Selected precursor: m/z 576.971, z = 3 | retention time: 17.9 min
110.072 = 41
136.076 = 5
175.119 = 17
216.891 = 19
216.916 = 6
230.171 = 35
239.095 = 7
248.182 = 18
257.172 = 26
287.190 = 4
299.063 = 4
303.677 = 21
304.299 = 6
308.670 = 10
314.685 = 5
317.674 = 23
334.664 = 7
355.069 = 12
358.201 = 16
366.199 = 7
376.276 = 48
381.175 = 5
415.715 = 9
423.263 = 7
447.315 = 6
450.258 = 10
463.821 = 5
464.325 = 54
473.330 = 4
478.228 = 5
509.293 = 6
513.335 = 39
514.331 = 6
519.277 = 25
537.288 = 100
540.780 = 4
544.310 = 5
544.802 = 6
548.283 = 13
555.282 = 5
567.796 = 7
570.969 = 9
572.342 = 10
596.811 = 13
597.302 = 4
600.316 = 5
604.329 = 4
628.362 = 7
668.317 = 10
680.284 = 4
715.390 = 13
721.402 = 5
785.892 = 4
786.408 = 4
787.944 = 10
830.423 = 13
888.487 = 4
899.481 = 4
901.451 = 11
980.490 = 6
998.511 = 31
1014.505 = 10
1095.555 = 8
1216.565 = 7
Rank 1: (+229.16)-GYSPPPADSDHK(+229.16)
Conf.: firm
Intensity explained: 63%; Bond coverage: 11 of 11; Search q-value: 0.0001; Observed mass: 1727.891 Da
Fragment matches:
110.072 = 41 Imm-H
136.076 = 5 Imm-Y
175.119 = 17 unassigned
216.891 = 19 unassigned
216.916 = 6 unassigned
230.171 = 35 cleaved tag
239.095 = 7 unassigned
248.182 = 18 unassigned
257.172 = 26 y_2 2+
287.190 = 4 b_1
299.063 = 4 unassigned
303.677 = 21 unassigned
304.299 = 6 unassigned
308.670 = 10 unassigned
314.685 = 5 y_3 2+
317.674 = 23 unassigned
334.664 = 7 unassigned
355.069 = 12 unassigned
358.201 = 16 y_4 2+
366.199 = 7 unassigned
376.276 = 48 y_1
381.175 = 5 int. PPAD
415.715 = 9 y_5 2+
423.263 = 7 unassigned
447.315 = 6 unassigned
450.258 = 10 b_2
463.821 = 5 unassigned
464.325 = 54 unassigned
473.330 = 4 unassigned
478.228 = 5 int. PPPAD
509.293 = 6 a_3
513.335 = 39 y_2
514.331 = 6 unassigned
519.277 = 25 b_3-H2O
537.288 = 100 b_3
540.780 = 4 unassigned
544.310 = 5 unassigned
544.802 = 6 unassigned
548.283 = 13 y_8 2+
555.282 = 5 unassigned
567.796 = 7 unassigned
570.969 = 9 precursor-H2O 3+
572.342 = 10 unassigned
596.811 = 13 y_9 2+
597.302 = 4 unassigned
600.316 = 5 unassigned
604.329 = 4 unassigned
628.362 = 7 y_3
668.317 = 10 b_11-H2O 2+
680.284 = 4 unassigned
715.390 = 13 y_4
721.402 = 5 unassigned
785.892 = 4 unassigned
786.408 = 4 unassigned
787.944 = 10 unassigned
830.423 = 13 y_5
888.487 = 4 unassigned
899.481 = 4 b_7
901.451 = 11 y_6
980.490 = 6 y_7-H2O
998.511 = 31 y_7
1014.505 = 10 b_8
1095.555 = 8 y_8
1216.565 = 7 b_10

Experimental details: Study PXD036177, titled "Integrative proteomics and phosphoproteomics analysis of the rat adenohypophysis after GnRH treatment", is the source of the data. The sample was prepared from Rattus norvegicus. Sample conditions: material: adenohypophysis; multiplexed conditions: negative control and GnRH (gonadorelin) treated. enzyme=trypsin. Spectra were acquired by HCD fragmentation; the instrument was Q Exactive HF.